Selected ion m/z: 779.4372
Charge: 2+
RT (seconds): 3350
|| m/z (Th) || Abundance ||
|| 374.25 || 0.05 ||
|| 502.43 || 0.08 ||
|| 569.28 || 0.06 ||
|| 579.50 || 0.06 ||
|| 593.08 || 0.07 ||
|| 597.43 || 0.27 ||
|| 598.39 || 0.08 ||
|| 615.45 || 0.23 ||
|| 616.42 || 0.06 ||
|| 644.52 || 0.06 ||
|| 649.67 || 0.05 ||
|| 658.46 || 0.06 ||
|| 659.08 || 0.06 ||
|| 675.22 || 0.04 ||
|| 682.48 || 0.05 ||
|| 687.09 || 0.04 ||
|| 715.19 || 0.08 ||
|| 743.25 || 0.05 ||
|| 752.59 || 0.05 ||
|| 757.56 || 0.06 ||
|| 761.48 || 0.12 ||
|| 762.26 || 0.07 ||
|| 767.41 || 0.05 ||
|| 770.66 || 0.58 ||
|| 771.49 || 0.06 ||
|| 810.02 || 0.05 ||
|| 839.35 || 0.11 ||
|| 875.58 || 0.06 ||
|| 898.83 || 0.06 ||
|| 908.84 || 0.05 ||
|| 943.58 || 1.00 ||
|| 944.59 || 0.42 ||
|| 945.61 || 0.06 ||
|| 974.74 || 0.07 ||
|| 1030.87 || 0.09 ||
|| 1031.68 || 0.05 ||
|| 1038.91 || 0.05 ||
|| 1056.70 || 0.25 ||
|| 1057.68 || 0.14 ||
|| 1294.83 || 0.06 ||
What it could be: {"ELMKLPSDVVTAVR": 0.90}
PTMs: none | Formula: C68H120N18O21S | Mass error: +0.1 ppm | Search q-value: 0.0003 | Protein: Ornithine aminotransferase, mitochondrial (Oat, P04182) | Location: 359-372 | Organism: Rattus norvegicus | Stretches of unproven order: P6-D8, V9-R14
Identified fragments:
y6: 644.52
y9: 943.58
y10: 1056.70
y11^2: 593.08
y12^2: 658.46
y13^2: 715.19
b3: 374.25
b4: 502.43
b5: 615.45
b5-H2O: 597.43
parent-H2O^2: 770.66
b5 13C: 616.42
y9 13C: 944.59
y10 13C: 1057.68

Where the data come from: The analysed material came from Rattus norvegicus. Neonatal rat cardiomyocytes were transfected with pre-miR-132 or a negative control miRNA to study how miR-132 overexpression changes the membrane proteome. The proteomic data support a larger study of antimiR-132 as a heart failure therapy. Digested with trypsin. Instrument used: Orbitrap Fusion Lumos. The fragment scans are low resolution (about ±0.5 m/z).